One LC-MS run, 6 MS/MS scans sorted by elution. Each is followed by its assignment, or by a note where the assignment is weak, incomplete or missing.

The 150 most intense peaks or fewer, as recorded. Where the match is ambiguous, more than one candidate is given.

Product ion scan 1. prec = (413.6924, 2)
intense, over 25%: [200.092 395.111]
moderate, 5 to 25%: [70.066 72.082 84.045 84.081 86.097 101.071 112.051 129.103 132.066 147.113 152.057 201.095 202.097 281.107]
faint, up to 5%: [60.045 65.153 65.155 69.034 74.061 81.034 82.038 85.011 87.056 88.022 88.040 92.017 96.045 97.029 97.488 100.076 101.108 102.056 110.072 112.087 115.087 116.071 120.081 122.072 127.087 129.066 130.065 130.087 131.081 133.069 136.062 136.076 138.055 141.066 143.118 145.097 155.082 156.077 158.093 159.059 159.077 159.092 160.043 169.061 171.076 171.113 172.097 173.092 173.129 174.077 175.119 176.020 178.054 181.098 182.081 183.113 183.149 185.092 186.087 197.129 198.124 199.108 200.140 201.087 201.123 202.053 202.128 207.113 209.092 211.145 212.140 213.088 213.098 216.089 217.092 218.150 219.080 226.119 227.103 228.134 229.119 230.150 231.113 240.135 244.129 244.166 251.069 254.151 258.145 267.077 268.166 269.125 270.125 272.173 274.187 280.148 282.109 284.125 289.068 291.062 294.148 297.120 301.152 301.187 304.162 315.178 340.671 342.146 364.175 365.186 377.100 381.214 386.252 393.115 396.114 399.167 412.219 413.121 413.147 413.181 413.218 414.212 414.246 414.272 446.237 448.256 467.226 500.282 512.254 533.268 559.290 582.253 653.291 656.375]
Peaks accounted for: {"147.113": "y1", "294.148": "y2", "365.186": "y3", "512.254": "y4", "129.103": "y1-H2O", "130.087": "y1-NH3", "230.150": "y2-CH4SO", "301.187": "y3-CH4SO", "448.256": "y4-CH4SO", "169.061": "b2-H2O", "297.120": "b3-H2O", "102.056": "a1", "159.077": "a2", "84.045": "immonium E-H2O", "84.081": "immonium K-NH3", "101.071": "immonium Q", "101.108": "immonium K", "120.081": "immonium F"}
Ranked matches:
- EGQFAM[+15.9949]K: 75%
- something unlisted: 25%

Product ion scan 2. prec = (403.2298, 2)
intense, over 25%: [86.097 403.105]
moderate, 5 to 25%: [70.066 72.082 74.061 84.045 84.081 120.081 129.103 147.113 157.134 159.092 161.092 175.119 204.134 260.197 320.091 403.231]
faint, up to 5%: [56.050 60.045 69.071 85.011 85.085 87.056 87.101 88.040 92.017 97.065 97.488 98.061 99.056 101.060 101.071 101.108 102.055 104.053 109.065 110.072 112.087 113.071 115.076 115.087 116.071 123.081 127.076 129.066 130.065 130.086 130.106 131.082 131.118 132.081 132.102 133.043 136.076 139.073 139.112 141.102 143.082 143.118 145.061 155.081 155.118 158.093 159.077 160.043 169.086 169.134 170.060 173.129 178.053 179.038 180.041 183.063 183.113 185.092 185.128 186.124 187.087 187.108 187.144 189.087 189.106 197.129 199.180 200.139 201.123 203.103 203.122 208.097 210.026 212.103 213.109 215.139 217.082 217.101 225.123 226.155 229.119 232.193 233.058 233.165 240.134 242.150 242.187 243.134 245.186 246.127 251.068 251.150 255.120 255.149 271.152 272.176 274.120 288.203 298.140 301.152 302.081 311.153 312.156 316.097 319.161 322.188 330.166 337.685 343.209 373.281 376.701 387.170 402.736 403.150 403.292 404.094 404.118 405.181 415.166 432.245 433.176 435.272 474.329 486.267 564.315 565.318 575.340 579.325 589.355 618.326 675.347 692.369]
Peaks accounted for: {"147.113": "y1", "260.197": "y2", "373.281": "y3", "474.329": "y4", "589.355": "y5", "692.369": "y6", "217.101": "b2", "433.176": "b4", "129.103": "y1-H2O", "130.086": "y1-NH3", "242.187": "y2-H2O", "337.685": "y6-H2O 2+", "415.166": "b4-H2O", "189.106": "a2", "405.181": "a4", "403.231": "precursor 2+", "302.081": "internal CDT-H2O", "312.156": "internal DTI-H2O", "320.091": "internal CDT", "330.166": "internal DTI", "74.061": "immonium T", "84.081": "immonium K-NH3", "86.097": "immonium L/I", "88.040": "immonium D", "101.108": "immonium K", "85.085": "immonium K-NH3 iso1", "87.101": "immonium L/I iso1", "130.106": "y1-H2O iso1"}
Ranked matches:
- ICDTILK: 85%
- something unlisted: 15%
Error: +4.4 ppm | Residues the ladder does not order: none

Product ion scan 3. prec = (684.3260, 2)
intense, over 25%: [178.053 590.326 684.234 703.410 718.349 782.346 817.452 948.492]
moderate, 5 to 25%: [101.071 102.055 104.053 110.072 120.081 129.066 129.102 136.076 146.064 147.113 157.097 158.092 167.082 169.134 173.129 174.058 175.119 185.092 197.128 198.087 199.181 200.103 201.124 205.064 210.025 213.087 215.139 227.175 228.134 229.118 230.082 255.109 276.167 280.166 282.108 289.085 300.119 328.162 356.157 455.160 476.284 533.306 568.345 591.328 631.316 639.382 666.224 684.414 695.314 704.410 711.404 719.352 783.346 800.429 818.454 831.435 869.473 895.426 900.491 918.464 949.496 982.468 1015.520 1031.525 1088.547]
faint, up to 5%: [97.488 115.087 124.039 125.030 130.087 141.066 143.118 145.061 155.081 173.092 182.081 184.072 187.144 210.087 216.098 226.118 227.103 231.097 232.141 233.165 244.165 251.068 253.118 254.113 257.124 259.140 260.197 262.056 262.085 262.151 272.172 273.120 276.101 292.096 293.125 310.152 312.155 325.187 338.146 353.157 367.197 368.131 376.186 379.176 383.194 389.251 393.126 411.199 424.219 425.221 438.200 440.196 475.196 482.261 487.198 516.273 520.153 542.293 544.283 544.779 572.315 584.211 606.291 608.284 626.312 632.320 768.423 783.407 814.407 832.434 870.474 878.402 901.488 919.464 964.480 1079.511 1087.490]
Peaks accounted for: {"175.119": "y1", "276.167": "y2", "389.251": "y3", "476.284": "y4", "533.306": "y5", "590.326": "y6", "703.410": "y7", "817.452": "y8", "948.492": "y9", "216.098": "b2", "273.120": "b3", "158.092": "y1-NH3", "259.140": "y2-NH3", "516.273": "y5-NH3", "572.315": "y6-H2O", "800.429": "y8-NH3", "1031.525": "y10-CH4SO", "1088.547": "y11-CH4SO", "198.087": "b2-H2O", "255.109": "b3-H2O", "356.157": "b4-CH4SO", "487.198": "b5-CH4SO", "101.071": "a1", "228.134": "internal LGG", "292.096": "internal SGM[+15.9949]", "393.126": "internal M[+15.9949]MN", "104.053": "immonium M", "591.328": "y6 iso1", "704.410": "y7 iso1", "818.454": "y8 iso1", "949.496": "y9 iso1"}
Ranked matches:
- QSGM[+15.9949]MNLGGSLTR: 85%
- QSGMM[+15.9949]NLGGSLTR: 10%
Error: +3.0 ppm | Termini: one end was not made by the enzyme | Residues the ladder does not order: Q1-S2

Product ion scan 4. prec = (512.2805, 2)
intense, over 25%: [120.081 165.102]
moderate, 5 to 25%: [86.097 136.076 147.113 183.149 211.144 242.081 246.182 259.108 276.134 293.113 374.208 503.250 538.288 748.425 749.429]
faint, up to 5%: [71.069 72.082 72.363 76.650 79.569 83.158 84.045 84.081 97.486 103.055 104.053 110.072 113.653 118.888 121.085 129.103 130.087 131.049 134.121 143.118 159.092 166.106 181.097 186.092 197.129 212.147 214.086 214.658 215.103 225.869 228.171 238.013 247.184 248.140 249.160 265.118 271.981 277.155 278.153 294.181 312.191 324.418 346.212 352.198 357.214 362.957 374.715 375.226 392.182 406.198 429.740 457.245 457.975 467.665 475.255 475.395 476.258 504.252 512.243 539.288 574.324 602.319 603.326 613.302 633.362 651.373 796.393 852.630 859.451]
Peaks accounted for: {"147.113": "y1", "246.182": "y2", "375.226": "y3", "538.288": "y4", "651.373": "y5", "748.425": "y6", "374.715": "y6 2+", "276.134": "b2", "129.103": "y1-H2O", "130.087": "y1-NH3", "228.171": "y2-H2O", "357.214": "y3-H2O", "633.362": "y5-H2O", "429.740": "y7-H2O 2+", "259.108": "b2-NH3", "248.140": "a2", "183.149": "internal PL-CO", "211.144": "internal PL", "249.160": "internal LY-CO", "265.118": "internal YE-CO", "277.155": "internal LY", "293.113": "internal YE", "374.208": "internal PLY", "392.182": "internal YEV", "406.198": "internal LYE", "503.250": "internal PLYE", "602.319": "internal PLYEV", "72.082": "immonium V", "84.045": "immonium E-H2O", "84.081": "immonium K-NH3", "86.097": "immonium L/I", "120.081": "immonium F", "136.076": "immonium Y", "121.085": "immonium F iso1", "212.147": "internal PL iso1", "247.184": "y2 iso1", "504.252": "internal PLYE iso1", "539.288": "y4 iso1", "603.326": "internal PLYEV iso1", "749.429": "y6 iso1"}
Ranked matches:
- FQPLYEVK: 99%
Error: +2.7 ppm | Termini: one end was not made by the enzyme | Residues the ladder does not order: F1-Q2

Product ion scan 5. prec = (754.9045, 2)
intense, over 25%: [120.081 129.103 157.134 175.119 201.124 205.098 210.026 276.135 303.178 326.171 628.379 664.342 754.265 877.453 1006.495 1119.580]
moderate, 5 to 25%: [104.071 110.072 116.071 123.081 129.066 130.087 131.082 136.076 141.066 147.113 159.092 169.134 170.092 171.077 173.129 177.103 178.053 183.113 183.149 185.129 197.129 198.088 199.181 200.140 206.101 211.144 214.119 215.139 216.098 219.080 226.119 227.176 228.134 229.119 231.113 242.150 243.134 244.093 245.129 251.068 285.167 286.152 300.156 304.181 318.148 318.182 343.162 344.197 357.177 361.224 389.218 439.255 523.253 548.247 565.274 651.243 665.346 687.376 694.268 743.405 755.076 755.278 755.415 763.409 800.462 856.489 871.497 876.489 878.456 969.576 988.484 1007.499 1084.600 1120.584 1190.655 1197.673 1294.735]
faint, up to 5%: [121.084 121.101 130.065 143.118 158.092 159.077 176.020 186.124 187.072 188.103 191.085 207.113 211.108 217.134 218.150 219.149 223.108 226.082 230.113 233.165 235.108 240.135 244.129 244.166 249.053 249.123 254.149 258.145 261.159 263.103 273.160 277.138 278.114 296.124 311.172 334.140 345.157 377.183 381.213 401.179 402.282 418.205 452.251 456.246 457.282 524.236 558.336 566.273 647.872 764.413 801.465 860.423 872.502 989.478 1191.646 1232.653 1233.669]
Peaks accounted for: {"175.119": "y1", "303.178": "y2", "418.205": "y3", "565.274": "y4", "664.342": "y5", "763.409": "y6", "877.453": "y7", "1006.495": "y8", "1119.580": "y9", "205.098": "b2", "276.135": "b3", "389.218": "b4", "158.092": "y1-NH3", "285.167": "y2-H2O", "286.152": "y2-NH3", "401.179": "y3-NH3", "548.247": "y4-NH3", "860.423": "y7-NH3", "988.484": "y8-H2O", "177.103": "a2", "361.224": "a4", "242.150": "internal GAL", "343.162": "internal ENV", "357.177": "internal LEN", "456.246": "internal LENV", "120.081": "immonium F", "121.084": "immonium F iso1", "206.101": "b2 iso1", "277.138": "b3 iso1", "304.181": "y2 iso1", "566.273": "y4 iso1", "665.346": "y5 iso1", "764.413": "y6 iso1", "878.456": "y7 iso1", "1007.499": "y8 iso1", "1120.584": "y9 iso1"}
Ranked matches:
- FGALLENVVFDQR as its M+1 isotope: 99%
Residues the ladder does not order: F1-G2

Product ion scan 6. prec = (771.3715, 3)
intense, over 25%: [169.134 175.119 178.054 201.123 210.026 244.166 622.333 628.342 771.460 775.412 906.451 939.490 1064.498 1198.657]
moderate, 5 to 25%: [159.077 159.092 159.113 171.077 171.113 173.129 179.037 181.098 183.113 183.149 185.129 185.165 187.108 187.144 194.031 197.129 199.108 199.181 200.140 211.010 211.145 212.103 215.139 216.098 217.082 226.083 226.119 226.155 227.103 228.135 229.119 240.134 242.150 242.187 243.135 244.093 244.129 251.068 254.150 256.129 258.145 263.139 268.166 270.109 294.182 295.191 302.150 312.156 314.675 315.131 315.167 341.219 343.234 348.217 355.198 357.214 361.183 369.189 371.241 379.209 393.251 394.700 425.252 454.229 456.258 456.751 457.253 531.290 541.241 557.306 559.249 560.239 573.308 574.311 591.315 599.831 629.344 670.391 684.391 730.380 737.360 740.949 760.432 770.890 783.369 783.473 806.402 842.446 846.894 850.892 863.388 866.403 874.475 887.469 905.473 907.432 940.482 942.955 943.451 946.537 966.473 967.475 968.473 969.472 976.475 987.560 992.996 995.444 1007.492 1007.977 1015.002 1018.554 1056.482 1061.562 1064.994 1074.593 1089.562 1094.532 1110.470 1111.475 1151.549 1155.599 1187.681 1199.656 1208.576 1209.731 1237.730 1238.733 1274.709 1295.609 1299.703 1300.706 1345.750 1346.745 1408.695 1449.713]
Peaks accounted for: {"175.119": "y1", "622.333": "y5", "737.360": "y6", "866.403": "y7", "995.444": "y8", "1110.470": "y9", "1449.713": "y12", "850.892": "y14 2+", "907.432": "y15 2+", "942.955": "y16 2+", "1064.498": "y18 2+", "185.129": "b2", "863.388": "b8", "976.475": "b9", "1089.562": "b10", "1061.562": "a10", "943.451": "y16 2+ iso1", "1064.994": "y18 2+ iso1", "1111.475": "y9 iso1"}
Ranked matches:
- AINEALNDLLIDEEDYNGLR with a sodium ion in place of a proton (+21.982 Da) (unlocalised): 90%

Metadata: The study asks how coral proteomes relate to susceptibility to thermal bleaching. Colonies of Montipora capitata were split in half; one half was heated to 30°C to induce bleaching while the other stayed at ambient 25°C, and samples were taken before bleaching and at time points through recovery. The sample: organism: Montipora capitata; material: coral tissue and skeletal matrix. Protein cleavage by trypsin. Run on Q Exactive, fragmented with HCD.